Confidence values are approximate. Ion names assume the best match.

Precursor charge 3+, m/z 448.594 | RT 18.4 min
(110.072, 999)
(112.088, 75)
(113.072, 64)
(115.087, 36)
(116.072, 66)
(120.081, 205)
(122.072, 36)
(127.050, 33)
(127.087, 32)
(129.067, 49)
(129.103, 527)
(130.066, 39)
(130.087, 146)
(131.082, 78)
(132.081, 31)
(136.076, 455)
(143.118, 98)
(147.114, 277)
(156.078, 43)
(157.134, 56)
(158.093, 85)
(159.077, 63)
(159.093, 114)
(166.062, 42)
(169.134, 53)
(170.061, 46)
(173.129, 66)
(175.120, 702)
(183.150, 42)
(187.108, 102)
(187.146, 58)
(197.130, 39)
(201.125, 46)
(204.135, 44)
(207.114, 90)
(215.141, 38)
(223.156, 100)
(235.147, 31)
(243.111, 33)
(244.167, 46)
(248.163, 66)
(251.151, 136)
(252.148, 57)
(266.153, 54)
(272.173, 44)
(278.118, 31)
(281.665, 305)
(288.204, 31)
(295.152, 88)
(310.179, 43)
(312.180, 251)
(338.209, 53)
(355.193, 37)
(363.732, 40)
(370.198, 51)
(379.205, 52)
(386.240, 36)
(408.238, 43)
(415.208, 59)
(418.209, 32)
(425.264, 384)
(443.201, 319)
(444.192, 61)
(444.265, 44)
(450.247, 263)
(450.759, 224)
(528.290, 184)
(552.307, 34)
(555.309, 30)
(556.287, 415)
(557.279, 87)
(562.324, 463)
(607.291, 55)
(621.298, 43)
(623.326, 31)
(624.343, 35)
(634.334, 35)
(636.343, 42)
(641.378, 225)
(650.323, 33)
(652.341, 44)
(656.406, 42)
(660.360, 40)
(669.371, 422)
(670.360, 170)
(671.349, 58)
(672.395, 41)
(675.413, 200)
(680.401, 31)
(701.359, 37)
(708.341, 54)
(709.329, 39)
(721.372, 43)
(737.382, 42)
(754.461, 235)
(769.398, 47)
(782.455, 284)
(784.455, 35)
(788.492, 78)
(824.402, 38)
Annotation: y1+ (175.12), y2+ (312.18), y3+ (425.26), y4+ (562.32), y4++ (281.67), y5+ (675.41), y5++ (338.21), y6+ (788.49), b4+ (443.20), b5+ (556.29), b6+ (669.37), b7+ (782.46), y1-NH3+ (158.09), y2-NH3+ (295.15), y3-NH3+ (408.24), y6-NH3++ (386.24), b6-NH3+ (652.34), a4+ (415.21), a5+ (528.29), a6+ (641.38), a7+ (754.46), int. LH-CO (223.16), int. LH (251.15), H immonium (110.07), R-NH3 immonium (112.09)
Top candidate: RDNGLLLHIHR (confidence 99%)
Modifications: none
Formula: C58H98N22O15
Theoretical neutral mass: 1342.7582 Da
Bond coverage: 7 of 10
Measured neutral mass: 1342.760 Da
Order not fixed by the main ion series: R1-G4

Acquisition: Peptides were generated by digestion with trypsin. Fragmentation was carried out by HCD.